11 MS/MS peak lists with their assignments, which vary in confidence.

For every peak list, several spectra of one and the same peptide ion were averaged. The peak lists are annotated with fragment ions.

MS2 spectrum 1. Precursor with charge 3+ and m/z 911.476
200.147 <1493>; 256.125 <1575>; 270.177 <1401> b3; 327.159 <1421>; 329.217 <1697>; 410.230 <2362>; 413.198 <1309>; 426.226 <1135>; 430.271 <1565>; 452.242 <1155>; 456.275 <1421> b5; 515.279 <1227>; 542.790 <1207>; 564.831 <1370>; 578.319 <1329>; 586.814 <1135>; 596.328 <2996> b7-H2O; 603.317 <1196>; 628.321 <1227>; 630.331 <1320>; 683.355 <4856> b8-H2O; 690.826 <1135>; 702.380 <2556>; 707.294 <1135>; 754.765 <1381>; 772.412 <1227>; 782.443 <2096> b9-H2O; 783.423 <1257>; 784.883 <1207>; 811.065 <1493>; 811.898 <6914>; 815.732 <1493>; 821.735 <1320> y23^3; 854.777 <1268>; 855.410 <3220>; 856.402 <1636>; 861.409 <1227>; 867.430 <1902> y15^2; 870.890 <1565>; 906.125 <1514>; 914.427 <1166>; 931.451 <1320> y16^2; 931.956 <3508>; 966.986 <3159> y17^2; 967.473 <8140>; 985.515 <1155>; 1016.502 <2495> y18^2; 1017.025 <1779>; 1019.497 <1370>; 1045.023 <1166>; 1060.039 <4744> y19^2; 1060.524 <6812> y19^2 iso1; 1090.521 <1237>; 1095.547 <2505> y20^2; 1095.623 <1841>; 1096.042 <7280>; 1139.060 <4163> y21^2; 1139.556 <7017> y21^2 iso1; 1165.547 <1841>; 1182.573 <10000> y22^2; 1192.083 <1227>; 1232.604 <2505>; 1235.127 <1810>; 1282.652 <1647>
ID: VAVVSSASVAQQC(+57.02)LVALDTSFGNRPR
Assignment confidence: fairly high

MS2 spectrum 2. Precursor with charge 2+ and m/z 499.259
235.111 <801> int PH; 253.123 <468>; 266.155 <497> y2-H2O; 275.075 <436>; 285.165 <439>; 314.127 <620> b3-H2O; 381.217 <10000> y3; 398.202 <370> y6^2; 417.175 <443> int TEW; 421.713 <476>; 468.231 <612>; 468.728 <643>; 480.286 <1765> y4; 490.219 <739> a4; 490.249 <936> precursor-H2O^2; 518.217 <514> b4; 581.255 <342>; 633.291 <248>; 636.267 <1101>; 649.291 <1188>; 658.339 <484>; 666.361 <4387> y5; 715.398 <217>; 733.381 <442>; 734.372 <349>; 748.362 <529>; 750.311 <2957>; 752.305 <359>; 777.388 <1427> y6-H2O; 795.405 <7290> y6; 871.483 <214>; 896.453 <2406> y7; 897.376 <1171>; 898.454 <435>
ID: TTEWVPHK
Assignment confidence: high

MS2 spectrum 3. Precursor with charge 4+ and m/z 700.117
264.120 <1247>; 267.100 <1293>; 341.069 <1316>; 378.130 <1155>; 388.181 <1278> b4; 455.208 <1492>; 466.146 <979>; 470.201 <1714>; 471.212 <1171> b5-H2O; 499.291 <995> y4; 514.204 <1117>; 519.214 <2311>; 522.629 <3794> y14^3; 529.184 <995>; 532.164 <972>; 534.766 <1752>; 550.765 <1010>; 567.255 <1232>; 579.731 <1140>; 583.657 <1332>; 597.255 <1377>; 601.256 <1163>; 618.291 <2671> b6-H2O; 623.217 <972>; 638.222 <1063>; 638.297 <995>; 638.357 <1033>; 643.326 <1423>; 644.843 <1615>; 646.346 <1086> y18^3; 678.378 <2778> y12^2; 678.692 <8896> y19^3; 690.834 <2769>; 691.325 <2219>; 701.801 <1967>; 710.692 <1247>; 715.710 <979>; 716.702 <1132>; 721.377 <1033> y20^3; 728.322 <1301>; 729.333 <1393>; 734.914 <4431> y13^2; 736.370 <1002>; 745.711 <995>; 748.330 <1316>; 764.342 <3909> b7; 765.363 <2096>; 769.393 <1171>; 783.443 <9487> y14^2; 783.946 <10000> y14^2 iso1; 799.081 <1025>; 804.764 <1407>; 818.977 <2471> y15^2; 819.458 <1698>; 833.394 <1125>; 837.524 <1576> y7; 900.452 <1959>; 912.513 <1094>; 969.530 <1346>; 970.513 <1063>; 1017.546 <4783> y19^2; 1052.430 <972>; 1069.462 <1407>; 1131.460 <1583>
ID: VSNSTFQPN(+0.98)GQAPISSTDKPLKPQVR
Assignment confidence: fairly high
Close rivals: VSNSTFQPNGQ(+0.98)APISSTDKPLKPQVR [very low]
Positional isomers that this scan does not fully resolve.

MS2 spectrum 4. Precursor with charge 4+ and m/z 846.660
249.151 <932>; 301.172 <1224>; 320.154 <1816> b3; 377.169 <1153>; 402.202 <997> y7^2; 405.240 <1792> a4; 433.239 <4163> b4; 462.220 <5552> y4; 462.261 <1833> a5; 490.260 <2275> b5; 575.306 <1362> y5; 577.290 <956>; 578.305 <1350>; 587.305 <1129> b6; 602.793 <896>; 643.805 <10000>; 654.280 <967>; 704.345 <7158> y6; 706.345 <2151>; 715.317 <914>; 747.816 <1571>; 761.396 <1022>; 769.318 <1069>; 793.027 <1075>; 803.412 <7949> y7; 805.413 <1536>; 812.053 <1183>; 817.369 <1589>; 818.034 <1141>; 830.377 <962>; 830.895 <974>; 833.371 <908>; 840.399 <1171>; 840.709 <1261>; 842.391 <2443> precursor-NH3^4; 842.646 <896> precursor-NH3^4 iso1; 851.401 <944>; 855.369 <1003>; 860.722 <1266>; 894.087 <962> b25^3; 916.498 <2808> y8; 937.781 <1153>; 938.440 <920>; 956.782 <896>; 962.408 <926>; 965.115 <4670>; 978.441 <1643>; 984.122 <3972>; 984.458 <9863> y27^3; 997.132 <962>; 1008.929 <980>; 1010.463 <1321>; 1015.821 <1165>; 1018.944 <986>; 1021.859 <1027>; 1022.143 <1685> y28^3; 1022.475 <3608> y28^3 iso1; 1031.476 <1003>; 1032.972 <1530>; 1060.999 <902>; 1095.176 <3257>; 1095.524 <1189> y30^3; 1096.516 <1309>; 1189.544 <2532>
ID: VGYIGPPADFN(+0.98)YDHEHLGTGPQTLVEITEGR
Assignment confidence: low
Close rivals: VGYIGPPADFNYDHEHLGTGPQ(+0.98)TLVEITEGR [very low]
Positional isomers that this scan does not fully resolve.

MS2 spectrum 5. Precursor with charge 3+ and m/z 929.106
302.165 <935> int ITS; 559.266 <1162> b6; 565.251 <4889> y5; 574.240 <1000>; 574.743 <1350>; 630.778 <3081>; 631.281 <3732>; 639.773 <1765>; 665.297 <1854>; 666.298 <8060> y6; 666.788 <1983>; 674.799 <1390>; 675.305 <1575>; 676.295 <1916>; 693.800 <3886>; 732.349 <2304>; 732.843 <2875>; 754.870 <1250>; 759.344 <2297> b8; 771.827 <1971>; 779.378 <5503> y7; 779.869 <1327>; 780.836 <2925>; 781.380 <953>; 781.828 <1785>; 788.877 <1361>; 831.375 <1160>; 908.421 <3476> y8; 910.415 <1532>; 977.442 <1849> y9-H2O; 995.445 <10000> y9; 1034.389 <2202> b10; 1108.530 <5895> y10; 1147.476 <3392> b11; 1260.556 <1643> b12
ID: VVGDTSAEDC(+57.02)LISGSSVLSEITSESSR
Assignment confidence: fairly high

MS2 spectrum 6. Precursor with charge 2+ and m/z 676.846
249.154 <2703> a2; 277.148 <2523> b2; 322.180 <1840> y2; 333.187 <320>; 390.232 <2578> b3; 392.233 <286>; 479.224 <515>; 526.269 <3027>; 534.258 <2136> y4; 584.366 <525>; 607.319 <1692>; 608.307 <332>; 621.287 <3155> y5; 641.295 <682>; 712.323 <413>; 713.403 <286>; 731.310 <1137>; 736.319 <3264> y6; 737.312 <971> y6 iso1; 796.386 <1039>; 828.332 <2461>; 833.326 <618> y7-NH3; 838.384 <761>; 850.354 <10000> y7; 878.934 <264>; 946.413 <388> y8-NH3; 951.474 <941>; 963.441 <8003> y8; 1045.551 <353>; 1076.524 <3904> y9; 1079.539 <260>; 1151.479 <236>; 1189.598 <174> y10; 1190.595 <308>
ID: YLLLNDSPDFR
Assignment confidence: high

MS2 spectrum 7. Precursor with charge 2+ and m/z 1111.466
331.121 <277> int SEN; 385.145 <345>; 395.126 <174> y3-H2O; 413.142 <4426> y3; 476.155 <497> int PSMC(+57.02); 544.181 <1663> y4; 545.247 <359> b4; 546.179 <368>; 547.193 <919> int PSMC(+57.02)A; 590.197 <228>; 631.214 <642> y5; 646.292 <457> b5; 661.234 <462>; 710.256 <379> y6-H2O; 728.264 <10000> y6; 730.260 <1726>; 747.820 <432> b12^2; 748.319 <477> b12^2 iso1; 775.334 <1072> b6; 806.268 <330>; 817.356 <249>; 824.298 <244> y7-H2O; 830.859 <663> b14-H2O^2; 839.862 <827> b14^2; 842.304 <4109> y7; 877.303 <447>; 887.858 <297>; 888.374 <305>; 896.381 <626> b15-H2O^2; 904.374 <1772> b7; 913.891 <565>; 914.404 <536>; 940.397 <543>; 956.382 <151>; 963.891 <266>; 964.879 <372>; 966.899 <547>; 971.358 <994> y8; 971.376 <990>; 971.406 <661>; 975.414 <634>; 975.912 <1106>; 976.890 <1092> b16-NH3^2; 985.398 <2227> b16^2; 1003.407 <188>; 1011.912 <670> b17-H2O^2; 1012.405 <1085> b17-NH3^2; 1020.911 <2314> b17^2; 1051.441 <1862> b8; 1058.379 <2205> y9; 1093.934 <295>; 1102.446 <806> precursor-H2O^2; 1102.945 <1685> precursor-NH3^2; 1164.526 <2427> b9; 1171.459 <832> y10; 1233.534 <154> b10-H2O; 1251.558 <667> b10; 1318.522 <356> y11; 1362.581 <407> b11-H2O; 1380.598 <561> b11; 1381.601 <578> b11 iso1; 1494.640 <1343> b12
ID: YMHLTEEFLSENPSMC(+57.02)AY
Assignment confidence: high

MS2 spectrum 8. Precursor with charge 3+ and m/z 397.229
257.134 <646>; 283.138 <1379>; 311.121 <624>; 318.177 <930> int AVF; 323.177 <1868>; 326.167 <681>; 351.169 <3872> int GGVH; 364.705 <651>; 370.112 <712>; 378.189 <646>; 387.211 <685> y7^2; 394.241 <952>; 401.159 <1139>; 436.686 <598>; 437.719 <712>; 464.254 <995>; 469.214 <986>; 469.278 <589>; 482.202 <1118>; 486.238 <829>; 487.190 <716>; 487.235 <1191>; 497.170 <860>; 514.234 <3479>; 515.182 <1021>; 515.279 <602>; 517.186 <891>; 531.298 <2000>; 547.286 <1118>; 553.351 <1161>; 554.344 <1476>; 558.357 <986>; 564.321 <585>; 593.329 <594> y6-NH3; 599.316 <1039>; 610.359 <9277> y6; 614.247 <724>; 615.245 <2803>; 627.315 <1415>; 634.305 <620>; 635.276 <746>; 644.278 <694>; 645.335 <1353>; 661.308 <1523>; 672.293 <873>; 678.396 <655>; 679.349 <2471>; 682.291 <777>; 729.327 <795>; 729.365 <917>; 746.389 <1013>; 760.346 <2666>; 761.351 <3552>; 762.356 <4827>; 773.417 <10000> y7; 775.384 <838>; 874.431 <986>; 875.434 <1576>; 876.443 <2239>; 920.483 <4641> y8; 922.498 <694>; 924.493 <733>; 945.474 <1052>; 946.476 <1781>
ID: VAVFYGGVHIK
Assignment confidence: fairly high

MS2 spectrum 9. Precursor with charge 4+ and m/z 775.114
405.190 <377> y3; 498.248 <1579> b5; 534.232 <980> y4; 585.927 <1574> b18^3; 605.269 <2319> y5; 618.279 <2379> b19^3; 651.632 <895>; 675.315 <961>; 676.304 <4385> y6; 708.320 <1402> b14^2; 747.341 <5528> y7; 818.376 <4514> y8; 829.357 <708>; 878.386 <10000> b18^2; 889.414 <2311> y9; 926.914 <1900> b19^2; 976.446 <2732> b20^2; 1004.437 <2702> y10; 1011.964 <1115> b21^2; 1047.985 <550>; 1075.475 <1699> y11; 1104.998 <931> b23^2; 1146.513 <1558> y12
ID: VPTAEHSVEDAAHAPAGDPVAADAAAAAEEEK
Assignment confidence: fairly high

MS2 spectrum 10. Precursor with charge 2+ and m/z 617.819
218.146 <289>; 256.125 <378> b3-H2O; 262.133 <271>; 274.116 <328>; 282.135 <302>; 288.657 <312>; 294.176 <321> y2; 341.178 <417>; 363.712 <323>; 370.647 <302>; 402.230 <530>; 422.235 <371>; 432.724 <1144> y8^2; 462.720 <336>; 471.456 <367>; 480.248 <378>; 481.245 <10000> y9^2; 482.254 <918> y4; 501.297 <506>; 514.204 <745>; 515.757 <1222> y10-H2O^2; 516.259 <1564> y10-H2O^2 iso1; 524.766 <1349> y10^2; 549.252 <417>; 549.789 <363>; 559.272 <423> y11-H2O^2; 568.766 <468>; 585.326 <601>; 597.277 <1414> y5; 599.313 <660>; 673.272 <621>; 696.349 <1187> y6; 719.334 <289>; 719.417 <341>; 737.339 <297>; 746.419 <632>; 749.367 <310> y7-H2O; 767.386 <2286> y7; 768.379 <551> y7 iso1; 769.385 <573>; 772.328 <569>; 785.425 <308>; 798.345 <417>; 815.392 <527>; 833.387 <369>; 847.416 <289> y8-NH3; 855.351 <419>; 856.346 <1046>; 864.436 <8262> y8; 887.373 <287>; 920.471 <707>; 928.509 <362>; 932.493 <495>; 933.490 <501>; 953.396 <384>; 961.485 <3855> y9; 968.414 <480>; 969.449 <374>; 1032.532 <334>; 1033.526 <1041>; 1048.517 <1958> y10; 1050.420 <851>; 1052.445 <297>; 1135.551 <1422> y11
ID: VSSPPAVDTSFK
Assignment confidence: high

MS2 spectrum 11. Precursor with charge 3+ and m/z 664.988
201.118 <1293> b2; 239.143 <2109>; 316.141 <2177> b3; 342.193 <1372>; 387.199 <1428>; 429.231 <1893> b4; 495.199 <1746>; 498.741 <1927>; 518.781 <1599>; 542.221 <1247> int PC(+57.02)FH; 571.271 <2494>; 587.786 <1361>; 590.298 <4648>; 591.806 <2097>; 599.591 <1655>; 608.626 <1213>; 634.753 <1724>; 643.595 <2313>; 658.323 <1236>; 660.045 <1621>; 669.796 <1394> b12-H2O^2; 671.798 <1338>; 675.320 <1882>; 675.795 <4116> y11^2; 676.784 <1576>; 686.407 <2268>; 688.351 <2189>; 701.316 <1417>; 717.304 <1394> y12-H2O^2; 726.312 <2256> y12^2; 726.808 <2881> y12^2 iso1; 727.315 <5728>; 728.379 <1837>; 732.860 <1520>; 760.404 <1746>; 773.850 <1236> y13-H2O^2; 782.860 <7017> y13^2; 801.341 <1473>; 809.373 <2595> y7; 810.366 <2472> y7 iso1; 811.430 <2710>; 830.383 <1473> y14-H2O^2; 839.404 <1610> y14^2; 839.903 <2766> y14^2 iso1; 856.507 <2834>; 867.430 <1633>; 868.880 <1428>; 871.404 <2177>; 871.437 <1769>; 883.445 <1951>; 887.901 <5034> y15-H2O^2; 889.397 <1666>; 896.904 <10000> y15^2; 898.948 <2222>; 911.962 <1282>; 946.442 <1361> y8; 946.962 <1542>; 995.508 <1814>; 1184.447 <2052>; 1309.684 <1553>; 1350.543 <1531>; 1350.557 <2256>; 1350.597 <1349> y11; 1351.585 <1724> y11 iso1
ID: TVDLLTPC(+57.02)FHGDSFLDR
Assignment confidence: fairly high

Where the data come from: Sample organism: Zea mays. Fragmentation | CID.